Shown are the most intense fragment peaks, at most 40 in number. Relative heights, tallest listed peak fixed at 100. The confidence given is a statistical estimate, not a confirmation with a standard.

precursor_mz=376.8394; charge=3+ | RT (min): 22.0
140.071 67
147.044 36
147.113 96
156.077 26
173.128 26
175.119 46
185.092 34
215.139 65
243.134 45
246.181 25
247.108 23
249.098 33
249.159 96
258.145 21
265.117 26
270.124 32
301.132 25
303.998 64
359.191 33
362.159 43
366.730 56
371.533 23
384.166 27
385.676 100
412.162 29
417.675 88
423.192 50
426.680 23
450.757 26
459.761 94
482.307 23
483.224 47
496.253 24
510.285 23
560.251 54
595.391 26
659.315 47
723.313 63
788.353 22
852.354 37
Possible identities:
#1 YIEYHM[+15.9949]EK - 99%
Elemental formula: C51H73N11O16S
Precursor mass error: +0.6 ppm
Explained intensity: 43%
Bonds covered: 6 of 7
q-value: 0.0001
From protein: Arsenite methyltransferase (AS3MT, A0A3Q1N140)
Residues: 114-121
Taxon: Bos taurus
Observed mass: 1127.496 Da
Order taken from the database: M6-E7
Annotation:
| m/z | ion |
|---|---|
| 147.11 | y1 |
| 249.16 | a2 |
| 417.68 | y6-H2O 2+ |
| 723.31 | y5 |
| 560.25 | y4 |
| 423.19 | y3 |
| 659.32 | y5-CH4SO |
| 483.22 | y7 2+ |
| 362.16 | y5 2+ |
| 852.35 | y6 |
| 359.19 | y3-CH4SO |
| 496.25 | y4-CH4SO |
| 426.68 | y6 2+ |
| 788.35 | y6-CH4SO |
| 258.15 | y2-H2O |

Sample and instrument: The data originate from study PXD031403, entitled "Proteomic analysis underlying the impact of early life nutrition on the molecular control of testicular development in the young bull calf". Species of origin: Bos taurus. The sample: material: testes parenchyma. Enzyme used for proteolysis: trypsin. Instrument and fragmentation method: Q Exactive, HCD.